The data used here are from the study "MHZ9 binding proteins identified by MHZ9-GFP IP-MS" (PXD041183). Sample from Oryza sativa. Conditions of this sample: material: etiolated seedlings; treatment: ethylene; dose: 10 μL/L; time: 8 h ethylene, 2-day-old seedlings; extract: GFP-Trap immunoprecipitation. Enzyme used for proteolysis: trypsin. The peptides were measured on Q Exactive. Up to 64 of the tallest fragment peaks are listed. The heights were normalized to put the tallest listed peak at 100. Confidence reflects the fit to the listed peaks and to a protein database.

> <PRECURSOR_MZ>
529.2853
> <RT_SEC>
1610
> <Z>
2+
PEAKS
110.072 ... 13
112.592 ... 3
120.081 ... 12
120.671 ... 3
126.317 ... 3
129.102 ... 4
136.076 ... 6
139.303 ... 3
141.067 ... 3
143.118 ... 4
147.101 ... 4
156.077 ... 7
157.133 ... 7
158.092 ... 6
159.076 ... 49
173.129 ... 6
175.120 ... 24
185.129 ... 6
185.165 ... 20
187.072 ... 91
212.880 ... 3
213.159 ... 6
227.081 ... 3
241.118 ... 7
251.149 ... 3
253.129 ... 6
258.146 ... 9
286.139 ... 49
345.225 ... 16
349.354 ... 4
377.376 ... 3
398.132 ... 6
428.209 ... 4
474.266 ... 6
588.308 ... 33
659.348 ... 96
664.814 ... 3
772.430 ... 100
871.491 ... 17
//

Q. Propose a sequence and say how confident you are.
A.
#1 DAVLANEVAR [99%]

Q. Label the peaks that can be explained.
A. 157.133: internal-LA-CO; 158.092: y1-NH3; 159.076: a2; 175.120: y1; 185.129: internal-LA; 185.165: internal-VL-CO; 187.072: b2; 213.159: internal-VL; 258.146: a3; 286.139: b3; 345.225: y3; 474.266: y4; 588.308: y5; 659.348: y6; 772.430: y7; 871.491: y8

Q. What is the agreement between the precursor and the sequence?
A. A theoretical m/z of 529.2855 puts the error at -0.3 ppm.

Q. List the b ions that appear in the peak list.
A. b2 and b3.

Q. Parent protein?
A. Annexin (Os06g0221200, Q67VZ1), residues 88 to 97 (not unique: other genes encoding it, 1).

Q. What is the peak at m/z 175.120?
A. m/z 175.120 is identified as y1, representing the last residue (R), charge 1+.